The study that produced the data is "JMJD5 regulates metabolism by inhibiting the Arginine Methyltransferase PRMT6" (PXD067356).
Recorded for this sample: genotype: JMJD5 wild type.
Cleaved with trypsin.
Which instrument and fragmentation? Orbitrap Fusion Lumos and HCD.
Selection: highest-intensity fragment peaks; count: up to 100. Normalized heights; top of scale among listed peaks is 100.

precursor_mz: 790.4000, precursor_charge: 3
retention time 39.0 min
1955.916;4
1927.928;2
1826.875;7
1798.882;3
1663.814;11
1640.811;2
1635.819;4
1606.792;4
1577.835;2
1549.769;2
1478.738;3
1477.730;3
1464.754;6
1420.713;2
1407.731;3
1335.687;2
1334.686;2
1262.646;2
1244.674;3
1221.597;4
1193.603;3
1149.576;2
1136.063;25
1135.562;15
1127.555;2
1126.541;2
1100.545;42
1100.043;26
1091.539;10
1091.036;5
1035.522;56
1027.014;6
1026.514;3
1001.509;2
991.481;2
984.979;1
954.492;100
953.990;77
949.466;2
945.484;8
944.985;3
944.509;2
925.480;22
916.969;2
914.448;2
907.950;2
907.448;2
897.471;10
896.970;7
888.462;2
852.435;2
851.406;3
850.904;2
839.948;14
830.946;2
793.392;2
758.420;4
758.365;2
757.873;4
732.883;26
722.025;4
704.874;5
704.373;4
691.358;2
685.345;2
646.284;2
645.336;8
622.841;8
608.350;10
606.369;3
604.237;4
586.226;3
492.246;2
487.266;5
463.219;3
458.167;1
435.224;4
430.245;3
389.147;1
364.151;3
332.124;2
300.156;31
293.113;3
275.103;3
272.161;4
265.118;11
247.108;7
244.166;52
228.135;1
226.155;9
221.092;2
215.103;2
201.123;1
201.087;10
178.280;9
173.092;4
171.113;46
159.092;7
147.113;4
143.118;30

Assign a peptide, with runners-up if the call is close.
VAEYGGNTLGYGSRSVLGTGWPK [0.99]

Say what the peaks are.
143.118 (a2), 147.113 (y1), 159.092 (W immonium), 171.113 (b2), 173.092 (internal-AE-CO), 201.087 (internal-AE), 221.092 (internal-YG), 226.155 (y2-H2O), 244.166 (y2), 265.118 (internal-EY-CO), 272.161 (a3), 275.103 (internal-EY-H2O), 293.113 (internal-EY), 300.156 (b3), 364.151 (internal-AEY), 430.245 (y3), 435.224 (a4), 463.219 (b4), 487.266 (y4), 622.841 (y12²⁺), 645.336 (y6), 704.373 (y13²⁺), 704.874 (y13²⁺ iso1), 732.883 (y14²⁺), 758.420 (y7), 830.946 (y16-H2O²⁺), 839.948 (y16²⁺), 888.462 (y17-NH3²⁺), 896.970 (y17²⁺), 897.471 (y17²⁺ iso1), 916.969 (y18-NH3²⁺), 925.480 (y18²⁺), 944.985 (y19-H2O²⁺), 945.484 (y19-NH3²⁺), 953.990 (y19²⁺), 954.492 (y19²⁺ iso1), 1026.514 (y20-H2O²⁺), 1027.014 (y20-NH3²⁺), 1035.522 (y20²⁺), 1091.036 (y21-H2O²⁺), 1091.539 (y21-NH3²⁺), 1100.043 (y21²⁺), 1100.545 (y21²⁺ iso1), 1135.562 (y22²⁺), 1136.063 (y22²⁺ iso1), 1244.674 (y12), 1407.731 (y13), 1464.754 (y14), 1577.835 (y15)

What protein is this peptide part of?
Probable E3 ubiquitin-protein ligase HECTD4 (HECTD4, Q9Y4D8, Homo sapiens), residues 691 to 713 (shared; other genes: 1).

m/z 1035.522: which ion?
You are looking at y20²⁺ at m/z 1035.522, which corresponds to the last 20 residues (YGGNTLGYGSRSVLGTGWPK), charge 2+.